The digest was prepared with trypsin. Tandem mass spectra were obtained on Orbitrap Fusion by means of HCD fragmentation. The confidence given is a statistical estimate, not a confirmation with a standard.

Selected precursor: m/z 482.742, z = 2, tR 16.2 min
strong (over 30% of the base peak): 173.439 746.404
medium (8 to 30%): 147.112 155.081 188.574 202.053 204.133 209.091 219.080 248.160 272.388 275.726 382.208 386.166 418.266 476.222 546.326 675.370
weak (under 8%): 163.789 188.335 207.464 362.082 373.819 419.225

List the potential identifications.
AM(ox)AEQGITK (near certain)

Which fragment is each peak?
147.112 [y1]; 248.160 [y2]; 418.266 [y4]; 546.326 [y5]; 675.370 [y6]; 746.404 [y7]; 219.080 [b2]; 155.081 [b2-CH4SO]; 386.166 [int(AEQG)]

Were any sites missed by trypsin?
None.